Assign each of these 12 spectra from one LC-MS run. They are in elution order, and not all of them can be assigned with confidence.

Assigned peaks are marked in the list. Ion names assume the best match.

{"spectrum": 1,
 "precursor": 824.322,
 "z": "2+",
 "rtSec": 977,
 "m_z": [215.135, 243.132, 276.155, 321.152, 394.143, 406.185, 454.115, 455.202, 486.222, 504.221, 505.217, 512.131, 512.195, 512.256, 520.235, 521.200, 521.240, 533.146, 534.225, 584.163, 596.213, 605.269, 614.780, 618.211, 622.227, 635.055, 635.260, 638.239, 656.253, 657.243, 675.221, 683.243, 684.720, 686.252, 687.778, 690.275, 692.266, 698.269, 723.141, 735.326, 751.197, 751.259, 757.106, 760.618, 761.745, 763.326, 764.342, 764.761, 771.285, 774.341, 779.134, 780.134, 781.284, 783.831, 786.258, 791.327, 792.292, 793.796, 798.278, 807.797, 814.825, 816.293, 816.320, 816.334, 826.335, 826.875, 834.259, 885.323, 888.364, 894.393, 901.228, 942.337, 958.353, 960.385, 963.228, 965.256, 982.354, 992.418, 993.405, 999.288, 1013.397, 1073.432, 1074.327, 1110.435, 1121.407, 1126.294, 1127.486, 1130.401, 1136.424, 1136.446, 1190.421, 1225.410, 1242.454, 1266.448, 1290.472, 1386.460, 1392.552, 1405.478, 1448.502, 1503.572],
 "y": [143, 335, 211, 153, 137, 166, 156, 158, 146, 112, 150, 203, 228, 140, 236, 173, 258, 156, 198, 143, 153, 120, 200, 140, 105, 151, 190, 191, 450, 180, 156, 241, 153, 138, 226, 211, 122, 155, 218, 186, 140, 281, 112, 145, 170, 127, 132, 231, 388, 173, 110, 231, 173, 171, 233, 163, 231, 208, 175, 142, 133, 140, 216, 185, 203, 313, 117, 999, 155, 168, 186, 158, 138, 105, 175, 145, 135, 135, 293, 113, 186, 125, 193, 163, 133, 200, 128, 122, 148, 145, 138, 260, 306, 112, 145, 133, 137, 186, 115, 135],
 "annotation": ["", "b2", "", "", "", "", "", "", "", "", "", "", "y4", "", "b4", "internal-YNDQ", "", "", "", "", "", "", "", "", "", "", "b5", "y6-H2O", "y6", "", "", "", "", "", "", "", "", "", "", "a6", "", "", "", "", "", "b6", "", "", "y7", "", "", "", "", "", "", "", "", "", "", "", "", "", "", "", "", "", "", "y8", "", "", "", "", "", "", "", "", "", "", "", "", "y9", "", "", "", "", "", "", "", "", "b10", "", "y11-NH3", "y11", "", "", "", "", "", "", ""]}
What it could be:
- IEYNDQNDGSC[+47.9847]DVK (confidence 80%)

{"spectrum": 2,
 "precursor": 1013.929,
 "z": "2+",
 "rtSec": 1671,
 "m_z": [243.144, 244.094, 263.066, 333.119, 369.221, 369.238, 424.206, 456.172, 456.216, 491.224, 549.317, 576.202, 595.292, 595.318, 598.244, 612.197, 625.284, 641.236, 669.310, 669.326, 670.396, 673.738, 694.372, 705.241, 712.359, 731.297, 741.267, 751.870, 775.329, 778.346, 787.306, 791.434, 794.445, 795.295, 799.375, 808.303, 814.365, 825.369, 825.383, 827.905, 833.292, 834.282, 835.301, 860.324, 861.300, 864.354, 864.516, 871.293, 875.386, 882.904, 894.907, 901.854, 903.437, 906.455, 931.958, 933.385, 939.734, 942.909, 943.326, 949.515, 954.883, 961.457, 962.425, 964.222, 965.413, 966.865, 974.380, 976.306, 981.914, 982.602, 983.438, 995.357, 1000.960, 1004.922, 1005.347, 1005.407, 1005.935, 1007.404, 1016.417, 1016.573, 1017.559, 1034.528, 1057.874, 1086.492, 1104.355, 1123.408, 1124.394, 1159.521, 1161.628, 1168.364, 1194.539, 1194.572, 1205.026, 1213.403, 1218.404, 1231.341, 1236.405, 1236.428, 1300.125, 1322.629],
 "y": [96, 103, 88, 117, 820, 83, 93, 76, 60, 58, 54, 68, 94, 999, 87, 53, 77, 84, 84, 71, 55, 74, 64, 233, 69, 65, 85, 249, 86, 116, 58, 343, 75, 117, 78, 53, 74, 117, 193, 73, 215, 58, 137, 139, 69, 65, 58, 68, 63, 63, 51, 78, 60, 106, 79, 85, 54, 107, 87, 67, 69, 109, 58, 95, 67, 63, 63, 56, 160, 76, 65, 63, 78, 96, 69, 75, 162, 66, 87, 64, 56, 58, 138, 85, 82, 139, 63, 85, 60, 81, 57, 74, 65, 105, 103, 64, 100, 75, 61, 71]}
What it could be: unassigned

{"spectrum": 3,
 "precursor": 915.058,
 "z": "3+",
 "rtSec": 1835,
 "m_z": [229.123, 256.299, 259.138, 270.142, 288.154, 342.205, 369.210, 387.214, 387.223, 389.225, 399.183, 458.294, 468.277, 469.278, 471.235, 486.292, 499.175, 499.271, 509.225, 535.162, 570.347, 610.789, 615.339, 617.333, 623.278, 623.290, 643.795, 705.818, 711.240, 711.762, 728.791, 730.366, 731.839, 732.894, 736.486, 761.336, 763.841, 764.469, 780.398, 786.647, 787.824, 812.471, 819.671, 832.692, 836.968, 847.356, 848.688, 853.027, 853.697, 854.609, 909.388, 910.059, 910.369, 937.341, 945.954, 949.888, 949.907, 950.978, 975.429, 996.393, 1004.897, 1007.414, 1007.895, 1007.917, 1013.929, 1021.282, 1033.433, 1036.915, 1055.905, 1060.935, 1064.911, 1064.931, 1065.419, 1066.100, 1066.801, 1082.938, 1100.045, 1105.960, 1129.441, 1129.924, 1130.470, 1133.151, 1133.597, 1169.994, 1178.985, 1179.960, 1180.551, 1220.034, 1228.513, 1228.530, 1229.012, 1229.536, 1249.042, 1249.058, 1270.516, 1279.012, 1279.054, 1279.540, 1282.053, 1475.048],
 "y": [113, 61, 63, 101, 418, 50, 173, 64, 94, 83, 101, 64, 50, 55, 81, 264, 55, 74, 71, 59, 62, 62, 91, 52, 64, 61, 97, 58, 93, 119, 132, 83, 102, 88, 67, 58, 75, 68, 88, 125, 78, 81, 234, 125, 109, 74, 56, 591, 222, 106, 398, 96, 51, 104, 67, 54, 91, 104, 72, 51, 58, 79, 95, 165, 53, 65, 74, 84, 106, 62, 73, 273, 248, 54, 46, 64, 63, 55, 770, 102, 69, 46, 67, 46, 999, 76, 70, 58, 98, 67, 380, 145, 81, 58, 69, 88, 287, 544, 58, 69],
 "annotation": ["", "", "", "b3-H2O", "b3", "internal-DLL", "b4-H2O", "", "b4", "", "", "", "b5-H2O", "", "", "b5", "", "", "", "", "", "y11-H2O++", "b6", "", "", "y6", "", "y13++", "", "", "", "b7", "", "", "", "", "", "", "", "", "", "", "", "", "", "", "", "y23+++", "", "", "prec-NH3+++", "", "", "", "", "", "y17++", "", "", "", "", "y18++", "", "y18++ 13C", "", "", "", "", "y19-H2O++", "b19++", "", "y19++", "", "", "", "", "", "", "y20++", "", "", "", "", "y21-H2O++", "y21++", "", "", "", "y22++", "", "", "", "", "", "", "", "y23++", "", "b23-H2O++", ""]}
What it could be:
- SVTVVEDDEDEDGDDLLHHHHVSGS (confidence 90%)

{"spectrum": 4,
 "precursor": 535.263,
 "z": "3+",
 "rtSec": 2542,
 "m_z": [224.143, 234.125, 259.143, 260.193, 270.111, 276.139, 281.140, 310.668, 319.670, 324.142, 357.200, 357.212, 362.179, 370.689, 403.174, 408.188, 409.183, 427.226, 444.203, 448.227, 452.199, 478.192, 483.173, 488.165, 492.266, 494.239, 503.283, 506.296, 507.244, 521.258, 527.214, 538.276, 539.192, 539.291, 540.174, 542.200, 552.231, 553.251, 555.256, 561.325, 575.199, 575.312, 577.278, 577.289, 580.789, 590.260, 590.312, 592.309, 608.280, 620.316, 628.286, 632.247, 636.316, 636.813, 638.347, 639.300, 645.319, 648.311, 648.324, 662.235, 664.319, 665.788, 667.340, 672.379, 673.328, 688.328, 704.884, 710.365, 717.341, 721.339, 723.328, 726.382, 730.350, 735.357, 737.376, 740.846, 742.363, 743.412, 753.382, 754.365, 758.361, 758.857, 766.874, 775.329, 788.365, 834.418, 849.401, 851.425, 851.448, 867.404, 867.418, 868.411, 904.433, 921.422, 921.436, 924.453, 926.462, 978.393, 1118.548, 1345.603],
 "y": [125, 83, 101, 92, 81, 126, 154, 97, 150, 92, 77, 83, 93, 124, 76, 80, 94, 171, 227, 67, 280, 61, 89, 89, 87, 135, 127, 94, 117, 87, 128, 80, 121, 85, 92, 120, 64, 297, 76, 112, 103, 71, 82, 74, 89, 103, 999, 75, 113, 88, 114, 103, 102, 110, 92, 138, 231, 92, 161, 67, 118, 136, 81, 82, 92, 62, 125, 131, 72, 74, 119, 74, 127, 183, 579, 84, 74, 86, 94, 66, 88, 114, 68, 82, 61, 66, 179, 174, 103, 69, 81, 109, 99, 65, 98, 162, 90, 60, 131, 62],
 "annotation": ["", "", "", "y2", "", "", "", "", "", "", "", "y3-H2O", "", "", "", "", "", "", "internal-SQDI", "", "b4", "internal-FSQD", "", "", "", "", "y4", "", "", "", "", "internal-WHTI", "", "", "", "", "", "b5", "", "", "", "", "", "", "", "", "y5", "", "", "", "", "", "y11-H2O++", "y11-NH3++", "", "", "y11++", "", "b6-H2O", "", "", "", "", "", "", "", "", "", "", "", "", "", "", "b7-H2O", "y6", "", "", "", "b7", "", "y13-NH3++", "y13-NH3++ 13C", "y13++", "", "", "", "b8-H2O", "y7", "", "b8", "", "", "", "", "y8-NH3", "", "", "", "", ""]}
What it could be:
- AGWHTISNFSQDIK (confidence 99%)

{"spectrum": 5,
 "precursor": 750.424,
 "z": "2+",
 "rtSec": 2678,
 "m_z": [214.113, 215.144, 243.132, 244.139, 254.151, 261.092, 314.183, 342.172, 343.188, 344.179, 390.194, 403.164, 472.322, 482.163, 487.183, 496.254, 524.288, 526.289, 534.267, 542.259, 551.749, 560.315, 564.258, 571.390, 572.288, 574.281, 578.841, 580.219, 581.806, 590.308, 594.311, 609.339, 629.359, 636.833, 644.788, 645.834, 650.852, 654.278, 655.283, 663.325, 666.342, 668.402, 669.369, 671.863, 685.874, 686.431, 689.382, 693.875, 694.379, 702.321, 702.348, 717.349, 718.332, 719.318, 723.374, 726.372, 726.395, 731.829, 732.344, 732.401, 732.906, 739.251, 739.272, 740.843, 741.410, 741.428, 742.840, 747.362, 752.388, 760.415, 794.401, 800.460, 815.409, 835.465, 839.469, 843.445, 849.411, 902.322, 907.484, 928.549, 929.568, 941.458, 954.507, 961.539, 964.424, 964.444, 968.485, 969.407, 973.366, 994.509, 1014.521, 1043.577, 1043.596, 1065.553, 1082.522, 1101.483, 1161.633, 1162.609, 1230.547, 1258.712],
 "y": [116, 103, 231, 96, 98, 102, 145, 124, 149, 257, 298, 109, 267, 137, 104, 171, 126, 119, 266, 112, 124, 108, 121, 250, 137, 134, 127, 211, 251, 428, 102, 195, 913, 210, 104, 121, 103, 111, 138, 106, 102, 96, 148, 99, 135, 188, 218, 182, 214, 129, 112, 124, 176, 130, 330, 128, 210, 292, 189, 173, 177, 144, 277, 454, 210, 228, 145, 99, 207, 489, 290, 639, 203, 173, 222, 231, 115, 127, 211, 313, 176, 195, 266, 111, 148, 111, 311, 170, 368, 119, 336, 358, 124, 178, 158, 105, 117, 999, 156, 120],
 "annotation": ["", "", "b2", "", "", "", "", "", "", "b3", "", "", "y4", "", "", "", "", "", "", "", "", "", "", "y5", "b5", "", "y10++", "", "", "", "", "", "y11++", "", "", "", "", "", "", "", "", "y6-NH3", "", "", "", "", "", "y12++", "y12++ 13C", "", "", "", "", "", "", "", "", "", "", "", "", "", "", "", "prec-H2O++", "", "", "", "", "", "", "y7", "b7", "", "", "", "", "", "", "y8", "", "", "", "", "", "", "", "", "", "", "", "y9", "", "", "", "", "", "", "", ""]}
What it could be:
- LETLDKN[+0.9840]NVLAIR (confidence 90%)
- LETLDKNN[+0.9840]VLAIR (confidence 10%)

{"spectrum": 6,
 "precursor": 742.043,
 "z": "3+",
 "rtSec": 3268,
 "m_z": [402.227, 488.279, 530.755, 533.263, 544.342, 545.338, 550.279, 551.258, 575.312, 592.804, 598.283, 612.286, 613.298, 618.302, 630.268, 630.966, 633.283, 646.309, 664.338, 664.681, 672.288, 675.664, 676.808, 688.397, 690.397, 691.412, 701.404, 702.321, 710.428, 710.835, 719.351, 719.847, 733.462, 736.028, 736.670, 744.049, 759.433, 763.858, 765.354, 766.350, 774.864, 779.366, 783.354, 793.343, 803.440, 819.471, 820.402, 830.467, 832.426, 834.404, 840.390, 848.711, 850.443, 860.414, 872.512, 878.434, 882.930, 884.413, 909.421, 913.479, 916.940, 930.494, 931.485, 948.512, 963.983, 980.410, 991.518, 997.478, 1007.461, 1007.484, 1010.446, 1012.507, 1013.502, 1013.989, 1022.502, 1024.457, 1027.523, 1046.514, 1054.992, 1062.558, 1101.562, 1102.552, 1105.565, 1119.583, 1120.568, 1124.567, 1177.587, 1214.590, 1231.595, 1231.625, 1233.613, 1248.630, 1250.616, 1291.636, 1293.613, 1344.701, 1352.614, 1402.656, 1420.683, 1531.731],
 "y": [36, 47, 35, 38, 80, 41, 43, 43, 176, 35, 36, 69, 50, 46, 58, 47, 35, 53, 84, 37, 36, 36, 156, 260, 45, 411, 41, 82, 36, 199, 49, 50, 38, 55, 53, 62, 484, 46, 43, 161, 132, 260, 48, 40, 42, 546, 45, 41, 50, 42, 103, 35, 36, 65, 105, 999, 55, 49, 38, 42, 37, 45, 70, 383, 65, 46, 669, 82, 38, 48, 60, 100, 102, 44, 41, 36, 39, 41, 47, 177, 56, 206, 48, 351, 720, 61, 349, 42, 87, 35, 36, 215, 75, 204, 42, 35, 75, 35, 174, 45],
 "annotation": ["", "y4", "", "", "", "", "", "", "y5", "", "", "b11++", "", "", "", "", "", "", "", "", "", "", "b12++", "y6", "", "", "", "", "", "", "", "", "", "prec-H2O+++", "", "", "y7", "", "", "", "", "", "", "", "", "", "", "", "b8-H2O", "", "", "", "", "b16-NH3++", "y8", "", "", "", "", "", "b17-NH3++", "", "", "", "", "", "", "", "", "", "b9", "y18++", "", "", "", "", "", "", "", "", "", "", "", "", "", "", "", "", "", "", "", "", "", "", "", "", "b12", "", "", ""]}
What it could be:
- SLVMNHPAC[+57.0215]VNEIALSLNNK (confidence 85%)

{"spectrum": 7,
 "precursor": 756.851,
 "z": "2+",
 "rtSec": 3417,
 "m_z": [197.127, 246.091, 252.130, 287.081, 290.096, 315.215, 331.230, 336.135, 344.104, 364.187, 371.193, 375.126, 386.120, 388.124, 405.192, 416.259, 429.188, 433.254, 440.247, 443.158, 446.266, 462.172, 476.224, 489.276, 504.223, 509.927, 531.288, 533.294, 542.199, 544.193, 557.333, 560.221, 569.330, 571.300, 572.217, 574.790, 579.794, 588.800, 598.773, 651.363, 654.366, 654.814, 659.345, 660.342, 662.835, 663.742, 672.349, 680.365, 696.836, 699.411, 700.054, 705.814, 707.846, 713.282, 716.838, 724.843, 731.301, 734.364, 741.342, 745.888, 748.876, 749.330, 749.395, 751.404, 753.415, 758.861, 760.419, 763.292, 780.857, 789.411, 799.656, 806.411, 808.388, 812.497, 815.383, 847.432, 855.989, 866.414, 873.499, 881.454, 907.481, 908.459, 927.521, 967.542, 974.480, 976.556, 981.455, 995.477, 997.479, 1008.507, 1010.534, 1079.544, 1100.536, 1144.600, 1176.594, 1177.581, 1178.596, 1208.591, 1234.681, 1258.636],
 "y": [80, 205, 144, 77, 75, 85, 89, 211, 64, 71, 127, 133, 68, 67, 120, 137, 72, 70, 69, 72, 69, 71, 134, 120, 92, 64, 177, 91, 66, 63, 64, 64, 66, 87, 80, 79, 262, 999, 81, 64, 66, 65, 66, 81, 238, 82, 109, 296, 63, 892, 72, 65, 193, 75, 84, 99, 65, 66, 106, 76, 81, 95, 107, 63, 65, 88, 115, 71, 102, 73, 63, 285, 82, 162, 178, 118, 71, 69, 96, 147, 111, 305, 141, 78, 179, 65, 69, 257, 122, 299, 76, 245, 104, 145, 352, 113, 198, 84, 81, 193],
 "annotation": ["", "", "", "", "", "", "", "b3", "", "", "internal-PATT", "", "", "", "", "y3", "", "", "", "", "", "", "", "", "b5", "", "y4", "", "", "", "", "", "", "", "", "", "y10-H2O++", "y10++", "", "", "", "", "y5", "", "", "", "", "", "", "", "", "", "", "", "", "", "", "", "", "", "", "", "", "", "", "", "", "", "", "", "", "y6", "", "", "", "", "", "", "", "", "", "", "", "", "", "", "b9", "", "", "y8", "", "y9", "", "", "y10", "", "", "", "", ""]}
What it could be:
- MGFPATTFQDIQR isolated at M+1 (confidence 65%)

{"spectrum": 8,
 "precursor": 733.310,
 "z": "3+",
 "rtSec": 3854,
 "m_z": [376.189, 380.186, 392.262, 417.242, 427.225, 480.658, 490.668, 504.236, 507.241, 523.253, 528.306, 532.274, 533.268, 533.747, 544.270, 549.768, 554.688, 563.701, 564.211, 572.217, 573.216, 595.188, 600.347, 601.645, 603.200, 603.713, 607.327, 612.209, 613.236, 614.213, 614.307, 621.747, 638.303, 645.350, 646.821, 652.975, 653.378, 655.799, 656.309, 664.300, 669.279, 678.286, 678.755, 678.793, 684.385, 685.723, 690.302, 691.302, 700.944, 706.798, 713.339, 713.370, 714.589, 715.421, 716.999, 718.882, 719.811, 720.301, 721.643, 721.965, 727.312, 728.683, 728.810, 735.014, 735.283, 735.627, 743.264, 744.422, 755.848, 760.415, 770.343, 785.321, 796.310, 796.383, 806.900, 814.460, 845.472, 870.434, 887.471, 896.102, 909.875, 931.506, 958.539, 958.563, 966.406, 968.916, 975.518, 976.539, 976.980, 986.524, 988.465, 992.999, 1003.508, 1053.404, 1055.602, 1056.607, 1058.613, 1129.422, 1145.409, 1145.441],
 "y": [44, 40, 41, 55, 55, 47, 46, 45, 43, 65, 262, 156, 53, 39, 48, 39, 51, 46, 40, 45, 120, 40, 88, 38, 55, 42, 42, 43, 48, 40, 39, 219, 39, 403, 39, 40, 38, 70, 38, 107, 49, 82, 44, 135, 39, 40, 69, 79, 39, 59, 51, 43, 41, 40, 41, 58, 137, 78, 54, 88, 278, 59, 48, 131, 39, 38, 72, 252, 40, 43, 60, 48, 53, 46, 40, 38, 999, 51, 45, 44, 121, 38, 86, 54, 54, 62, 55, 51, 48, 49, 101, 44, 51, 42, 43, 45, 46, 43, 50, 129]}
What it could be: no confident match

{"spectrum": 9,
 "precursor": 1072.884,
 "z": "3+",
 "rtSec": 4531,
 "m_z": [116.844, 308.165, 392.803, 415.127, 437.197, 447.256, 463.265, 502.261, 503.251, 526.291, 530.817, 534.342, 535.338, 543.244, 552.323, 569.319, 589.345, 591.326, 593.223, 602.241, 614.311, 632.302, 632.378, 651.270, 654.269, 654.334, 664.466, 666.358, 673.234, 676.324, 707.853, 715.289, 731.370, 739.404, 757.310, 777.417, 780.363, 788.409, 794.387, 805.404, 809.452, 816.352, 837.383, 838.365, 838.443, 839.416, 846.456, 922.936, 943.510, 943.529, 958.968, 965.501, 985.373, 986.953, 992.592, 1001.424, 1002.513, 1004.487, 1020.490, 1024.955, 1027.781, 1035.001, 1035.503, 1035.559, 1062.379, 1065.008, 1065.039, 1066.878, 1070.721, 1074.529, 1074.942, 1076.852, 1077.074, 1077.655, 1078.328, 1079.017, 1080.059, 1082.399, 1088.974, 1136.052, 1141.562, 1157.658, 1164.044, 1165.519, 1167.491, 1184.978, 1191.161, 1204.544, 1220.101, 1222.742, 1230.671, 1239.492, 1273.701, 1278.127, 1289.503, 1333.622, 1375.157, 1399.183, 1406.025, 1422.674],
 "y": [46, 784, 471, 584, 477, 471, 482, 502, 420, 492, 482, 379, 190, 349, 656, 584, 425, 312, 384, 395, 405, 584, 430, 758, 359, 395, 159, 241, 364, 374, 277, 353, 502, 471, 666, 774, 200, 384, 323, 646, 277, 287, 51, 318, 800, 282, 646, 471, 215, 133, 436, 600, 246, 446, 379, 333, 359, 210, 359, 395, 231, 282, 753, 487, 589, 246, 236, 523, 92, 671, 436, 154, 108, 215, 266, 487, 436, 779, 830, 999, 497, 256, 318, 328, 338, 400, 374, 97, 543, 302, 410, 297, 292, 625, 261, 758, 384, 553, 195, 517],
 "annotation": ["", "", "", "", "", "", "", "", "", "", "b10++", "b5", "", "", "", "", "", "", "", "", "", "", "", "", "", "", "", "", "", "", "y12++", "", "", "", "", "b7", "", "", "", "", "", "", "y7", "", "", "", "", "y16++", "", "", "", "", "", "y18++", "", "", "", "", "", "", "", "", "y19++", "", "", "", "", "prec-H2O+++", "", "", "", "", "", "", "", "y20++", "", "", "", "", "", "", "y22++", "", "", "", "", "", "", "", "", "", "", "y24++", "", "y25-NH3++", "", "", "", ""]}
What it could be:
- VHAILQDLGLSPGASDVELVQ[+0.9840]HVC[+57.0215]AAVC[+57.0215]TR (confidence 30%)

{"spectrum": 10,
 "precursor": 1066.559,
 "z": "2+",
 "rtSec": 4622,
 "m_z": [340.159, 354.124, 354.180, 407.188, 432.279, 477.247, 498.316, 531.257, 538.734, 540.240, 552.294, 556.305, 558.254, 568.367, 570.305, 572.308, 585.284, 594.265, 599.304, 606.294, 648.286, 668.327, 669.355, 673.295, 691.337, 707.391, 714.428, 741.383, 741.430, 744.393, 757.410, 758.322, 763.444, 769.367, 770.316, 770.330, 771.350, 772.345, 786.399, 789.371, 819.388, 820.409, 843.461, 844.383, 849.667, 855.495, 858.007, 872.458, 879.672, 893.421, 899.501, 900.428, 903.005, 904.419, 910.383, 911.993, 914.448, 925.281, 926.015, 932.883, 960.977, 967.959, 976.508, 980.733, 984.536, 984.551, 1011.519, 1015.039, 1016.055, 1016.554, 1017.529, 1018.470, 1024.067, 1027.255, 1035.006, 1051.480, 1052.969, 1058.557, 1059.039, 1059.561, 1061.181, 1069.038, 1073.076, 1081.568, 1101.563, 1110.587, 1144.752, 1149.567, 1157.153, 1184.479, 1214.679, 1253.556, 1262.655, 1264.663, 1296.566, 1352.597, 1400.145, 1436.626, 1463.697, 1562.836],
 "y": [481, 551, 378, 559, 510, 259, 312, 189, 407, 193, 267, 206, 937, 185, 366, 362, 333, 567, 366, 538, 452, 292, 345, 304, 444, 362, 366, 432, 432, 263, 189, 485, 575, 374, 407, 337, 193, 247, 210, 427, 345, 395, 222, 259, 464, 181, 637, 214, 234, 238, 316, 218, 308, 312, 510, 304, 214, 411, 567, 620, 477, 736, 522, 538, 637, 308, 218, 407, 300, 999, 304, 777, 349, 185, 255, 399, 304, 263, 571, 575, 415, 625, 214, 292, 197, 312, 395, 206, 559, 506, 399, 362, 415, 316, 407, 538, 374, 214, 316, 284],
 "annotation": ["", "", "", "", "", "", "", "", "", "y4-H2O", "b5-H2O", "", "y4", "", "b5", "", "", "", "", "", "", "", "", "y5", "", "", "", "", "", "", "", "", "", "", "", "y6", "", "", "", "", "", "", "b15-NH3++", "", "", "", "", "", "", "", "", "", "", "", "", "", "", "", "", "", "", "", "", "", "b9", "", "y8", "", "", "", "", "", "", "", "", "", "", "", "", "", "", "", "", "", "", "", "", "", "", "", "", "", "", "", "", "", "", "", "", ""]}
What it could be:
- VILEDVAMLHIKPDQFTY (confidence 35%)

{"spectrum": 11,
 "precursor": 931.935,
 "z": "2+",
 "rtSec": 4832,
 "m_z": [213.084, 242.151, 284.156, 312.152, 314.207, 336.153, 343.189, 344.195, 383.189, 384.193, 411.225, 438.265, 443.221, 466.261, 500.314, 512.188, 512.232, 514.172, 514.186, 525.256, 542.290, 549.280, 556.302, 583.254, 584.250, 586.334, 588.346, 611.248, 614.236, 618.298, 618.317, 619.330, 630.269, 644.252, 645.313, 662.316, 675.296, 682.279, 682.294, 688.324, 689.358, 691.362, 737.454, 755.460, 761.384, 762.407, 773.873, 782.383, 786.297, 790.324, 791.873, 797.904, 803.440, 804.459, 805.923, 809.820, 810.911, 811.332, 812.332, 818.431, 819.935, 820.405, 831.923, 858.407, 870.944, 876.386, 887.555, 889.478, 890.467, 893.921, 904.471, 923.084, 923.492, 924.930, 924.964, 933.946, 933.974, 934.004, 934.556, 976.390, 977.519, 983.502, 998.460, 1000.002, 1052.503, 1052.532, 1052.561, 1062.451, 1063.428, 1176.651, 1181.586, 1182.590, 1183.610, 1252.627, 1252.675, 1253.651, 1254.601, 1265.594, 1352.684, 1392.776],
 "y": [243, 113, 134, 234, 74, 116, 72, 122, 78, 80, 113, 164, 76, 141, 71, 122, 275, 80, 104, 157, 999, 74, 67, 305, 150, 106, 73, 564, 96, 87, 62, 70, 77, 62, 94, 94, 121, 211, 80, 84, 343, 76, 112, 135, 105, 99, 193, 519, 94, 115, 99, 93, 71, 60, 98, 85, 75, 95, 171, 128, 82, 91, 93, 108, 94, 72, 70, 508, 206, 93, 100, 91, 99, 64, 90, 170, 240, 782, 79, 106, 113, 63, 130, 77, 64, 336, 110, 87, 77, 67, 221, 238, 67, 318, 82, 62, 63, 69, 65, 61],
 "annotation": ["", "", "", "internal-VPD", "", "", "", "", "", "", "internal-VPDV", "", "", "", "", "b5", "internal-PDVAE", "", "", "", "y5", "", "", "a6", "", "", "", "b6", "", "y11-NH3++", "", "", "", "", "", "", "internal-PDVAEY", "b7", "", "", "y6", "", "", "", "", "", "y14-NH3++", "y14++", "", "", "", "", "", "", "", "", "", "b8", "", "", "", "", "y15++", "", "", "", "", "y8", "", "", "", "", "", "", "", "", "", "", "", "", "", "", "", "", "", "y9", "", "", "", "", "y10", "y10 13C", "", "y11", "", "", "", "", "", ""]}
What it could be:
- C[+39.9949]GVPDVAEYSLFPNSPK (confidence 75%)

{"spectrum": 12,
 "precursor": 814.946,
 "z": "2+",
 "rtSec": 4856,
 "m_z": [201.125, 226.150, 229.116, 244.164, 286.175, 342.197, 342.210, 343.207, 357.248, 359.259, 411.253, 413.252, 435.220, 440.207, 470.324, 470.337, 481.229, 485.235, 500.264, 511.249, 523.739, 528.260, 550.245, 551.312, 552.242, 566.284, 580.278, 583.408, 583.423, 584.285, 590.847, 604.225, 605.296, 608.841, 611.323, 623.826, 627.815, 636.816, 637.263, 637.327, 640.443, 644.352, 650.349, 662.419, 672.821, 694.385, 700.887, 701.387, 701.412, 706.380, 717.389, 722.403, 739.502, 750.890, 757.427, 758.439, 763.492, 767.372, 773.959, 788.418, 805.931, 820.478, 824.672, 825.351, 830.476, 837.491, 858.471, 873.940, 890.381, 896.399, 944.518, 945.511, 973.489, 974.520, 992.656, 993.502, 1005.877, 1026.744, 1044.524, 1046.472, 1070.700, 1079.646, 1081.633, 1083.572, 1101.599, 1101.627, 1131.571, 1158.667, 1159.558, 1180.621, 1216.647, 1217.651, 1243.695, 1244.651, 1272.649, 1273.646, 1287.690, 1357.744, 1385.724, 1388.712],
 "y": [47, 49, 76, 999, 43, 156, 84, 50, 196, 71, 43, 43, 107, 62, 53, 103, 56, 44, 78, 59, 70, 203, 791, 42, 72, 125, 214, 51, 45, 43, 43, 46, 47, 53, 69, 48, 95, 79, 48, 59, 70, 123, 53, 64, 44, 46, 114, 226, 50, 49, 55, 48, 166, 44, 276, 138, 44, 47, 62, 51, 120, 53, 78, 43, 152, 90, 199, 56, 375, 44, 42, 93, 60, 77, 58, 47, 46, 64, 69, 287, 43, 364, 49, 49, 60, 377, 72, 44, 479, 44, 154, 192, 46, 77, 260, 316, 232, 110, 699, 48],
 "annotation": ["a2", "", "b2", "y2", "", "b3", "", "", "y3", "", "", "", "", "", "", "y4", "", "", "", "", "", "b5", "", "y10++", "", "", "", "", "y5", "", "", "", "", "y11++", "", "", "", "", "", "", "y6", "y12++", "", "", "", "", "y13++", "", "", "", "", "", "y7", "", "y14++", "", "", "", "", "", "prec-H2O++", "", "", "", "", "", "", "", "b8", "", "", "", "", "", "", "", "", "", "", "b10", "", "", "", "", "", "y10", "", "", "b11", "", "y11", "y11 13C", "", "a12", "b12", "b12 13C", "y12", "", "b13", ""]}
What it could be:
- DLLADPQDVGLLLPK, carrying a sodium ion in place of a proton (+21.982 Da) at an undetermined site (confidence 90%)

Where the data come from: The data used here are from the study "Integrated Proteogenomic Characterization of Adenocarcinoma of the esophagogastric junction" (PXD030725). Source species: Homo sapiens. Experimental condition: material: esophagogastric junction tissue. The peptides come from proteins digested with trypsin. Spectra from autoflex.